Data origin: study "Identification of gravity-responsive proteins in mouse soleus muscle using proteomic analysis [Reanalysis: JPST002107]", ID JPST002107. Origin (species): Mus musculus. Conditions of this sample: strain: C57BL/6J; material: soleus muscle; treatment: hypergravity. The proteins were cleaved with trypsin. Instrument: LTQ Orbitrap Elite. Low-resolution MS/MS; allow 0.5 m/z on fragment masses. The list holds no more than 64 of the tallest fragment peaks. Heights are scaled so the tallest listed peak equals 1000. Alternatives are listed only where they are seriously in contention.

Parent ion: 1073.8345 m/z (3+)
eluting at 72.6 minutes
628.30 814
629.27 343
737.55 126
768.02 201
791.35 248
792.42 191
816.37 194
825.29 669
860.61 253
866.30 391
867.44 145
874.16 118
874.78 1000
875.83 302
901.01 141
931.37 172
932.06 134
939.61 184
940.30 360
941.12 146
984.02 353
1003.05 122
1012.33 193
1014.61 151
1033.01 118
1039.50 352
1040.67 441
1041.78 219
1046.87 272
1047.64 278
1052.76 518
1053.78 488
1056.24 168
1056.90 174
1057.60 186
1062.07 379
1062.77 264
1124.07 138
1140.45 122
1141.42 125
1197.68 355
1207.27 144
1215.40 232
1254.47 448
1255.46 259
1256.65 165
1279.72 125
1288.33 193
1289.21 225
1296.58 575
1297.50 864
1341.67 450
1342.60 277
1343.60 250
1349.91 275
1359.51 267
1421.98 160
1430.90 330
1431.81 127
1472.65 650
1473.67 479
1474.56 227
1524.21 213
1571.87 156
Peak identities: 628.30 = y6 | 791.35 = y7 +Y | 1039.50 = y9 +TM[+15.9949] | 1140.45 = y10 +T | 1197.68 = y11 +G | 1254.47 = y12 +G | 1341.67 = y13 +S | 1571.87 = y15 +VM | 768.02 = b12 2+ | 825.29 = b13 2+ +N | 874.78 = b14 2+ +V | 940.30 = b15 2+ +M | 1012.33 = b17 2+ +SG | 1040.67 = b18 2+ +G | 1141.42 = b20 2+ +TT | 1296.58 = b22 2+ +M[+15.9949]Y | 1003.05 = b17-H2O 2+ | 1215.40 = b21 2+ or y22-H2O 2+ | 1472.65 = y14 or y26 2+ | 629.27 = y6 iso1 | 1255.46 = y12 iso1 | 1342.60 = y13 iso1
Interpretation: C[+57.0215]DIDIRK[+57.0215]DLYANNVMSGGTTM[+15.9949]YPGIADR
Estimated confidence: very low
Competing matches: [+57.0215]-C[+57.0215]DIDIRKDLYANNVMSGGTTM[+15.9949]YPGIADR [very low]; C[+57.0215]DIDIRKD[+57.0215]LYANNVMSGGTTM[+15.9949]YPGIADR [very low]; C[+57.0215]DID[+57.0215]IRKDLYANNVMSGGTTM[+15.9949]YPGIADR [very low]